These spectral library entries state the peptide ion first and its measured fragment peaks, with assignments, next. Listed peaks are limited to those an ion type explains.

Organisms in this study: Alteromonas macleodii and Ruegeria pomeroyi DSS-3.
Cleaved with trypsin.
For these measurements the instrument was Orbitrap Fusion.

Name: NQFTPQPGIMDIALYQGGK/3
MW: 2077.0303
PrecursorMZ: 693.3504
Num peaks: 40
155.081 53 internal PG
157.133 15 internal IA-CO
171.113 18 internal GI
185.128 18 internal IA
186.087 12 internal QG
201.123 20 internal DI-CO
226.083 29 b2-NH3
226.118 88 internal PQ
229.117 13 internal DI
243.109 100 b2
247.074 21 internal MD
249.123 13 internal FT
261.155 67 y3
268.165 37 internal PGI
292.129 21 internal YQ
300.154 24 internal DIA
360.157 22 internal IMD
371.203 24 y4-H2O
372.185 37 y4-NH3
380.193 25 internal PQPG
389.214 42 y4
390.175 55 b3
413.237 11 internal DIAL
431.193 15 internal MDIA
473.209 12 b4-H2O
491.224 93 b4
514.232 64 internal PGIMD
552.277 90 y5
665.361 66 y6
681.857 18 y13²⁺
698.324 16 b6-H2O
699.315 12 b6-NH3
716.335 34 b6
736.397 99 y7
849.482 38 y8
853.383 12 b8-NH3
870.408 25 b8
964.508 60 y9
1095.547 50 y10
1362.707 22 y13
Confidence: firm

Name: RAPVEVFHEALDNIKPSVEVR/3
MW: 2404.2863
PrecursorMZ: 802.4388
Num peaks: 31
157.134 14 internal AL-CO
169.097 23 internal AP
169.133 12 internal PV-CO
175.119 29 y1
185.128 20 internal AL
197.128 12 internal PV
201.123 70 internal VE-CO
229.118 50 internal VE
274.187 41 y2
468.756 27 b8²⁺
512.309 51 y9-H2O²⁺
533.277 57 b9²⁺
553.311 15 b5
568.795 57 b10²⁺
625.336 15 b11²⁺
652.378 16 b6
682.850 36 b12²⁺
686.382 100 y6
739.871 43 b13²⁺
796.422 27 b14²⁺
799.446 39 b7
814.480 46 y7
927.571 11 y8
936.505 13 b8
1023.609 58 y9-H2O
1024.580 24 y9-NH3
1041.607 21 y9
1156.628 20 y10
1269.731 13 y11
1340.763 13 y12
1364.688 12 b12
Confidence: firm

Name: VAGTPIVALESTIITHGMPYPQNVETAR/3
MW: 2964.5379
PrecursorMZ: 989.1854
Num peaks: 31
159.076 22 internal GT
171.112 77 b2
175.119 24 y1
183.149 81 internal PI-CO
211.144 65 internal PI
228.134 42 b3
230.113 6 y4-NH3²⁺
301.186 19 a4
310.212 37 internal PIV
311.170 26 b4-H2O
329.182 35 b4
381.248 33 internal PIVA
408.223 6 b5-H2O
521.309 19 b6-H2O
623.373 12 internal PIVALE
914.466 46 y8
1007.998 12 y18²⁺
1008.495 18 y18²⁺ iso1
1072.537 20 y19²⁺
1129.061 22 y20²⁺
1155.593 6 y21-H2O²⁺
1164.586 45 y21²⁺
1174.585 100 y10
1214.131 28 y22²⁺
1305.618 21 y11
1319.189 63 y24²⁺
1362.644 63 y12
1499.692 29 y13
1600.754 44 y14
1713.854 23 y15
1826.921 9 y16
Confidence: firm